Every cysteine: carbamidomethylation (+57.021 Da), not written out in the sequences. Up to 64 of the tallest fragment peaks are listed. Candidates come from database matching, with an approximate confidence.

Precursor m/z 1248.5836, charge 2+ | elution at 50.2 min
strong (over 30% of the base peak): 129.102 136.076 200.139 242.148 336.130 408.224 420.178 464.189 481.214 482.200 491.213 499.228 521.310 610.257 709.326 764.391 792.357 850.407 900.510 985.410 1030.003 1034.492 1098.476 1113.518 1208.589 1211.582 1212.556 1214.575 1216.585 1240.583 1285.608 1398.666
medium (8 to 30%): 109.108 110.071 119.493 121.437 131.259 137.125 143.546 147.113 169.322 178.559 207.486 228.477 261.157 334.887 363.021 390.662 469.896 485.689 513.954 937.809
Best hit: ESHQQVM(+15.99)ELIATFSDNELFNK
Certainty: 99%
Elemental formula: C108H166N28O38S
Monoisotopic mass: 2495.1639 Da
Error: -4.5 ppm
Cleavages seen: 13 of 20
Precursor neutral mass: 2495.153 Da
Residues the ladder does not order: E1-Q4, M7-E8, F13-D15, N16-E17
Ions assigned:
110.071,imm. H
129.102,y1-H2O
147.113,y1
261.157,y2
336.130,b3-H2O
408.224,y3
464.189,b4-H2O
481.214,internal SHQQ
482.200,b4
521.310,y4
610.257,b5
709.326,b6
764.391,y6
985.410,b8
1034.492,b9-CH4SO
1098.476,b9
1113.518,y9
1211.582,b10
1214.575,y10
1216.585,p-CH4SO++
1285.608,y11
1398.666,y12

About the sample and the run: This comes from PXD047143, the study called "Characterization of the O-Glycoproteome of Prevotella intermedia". Species of origin: Prevotella intermedia ATCC 25611 = DSM 20706. Protease used: trypsin. These spectra were measured on Orbitrap Fusion Lumos.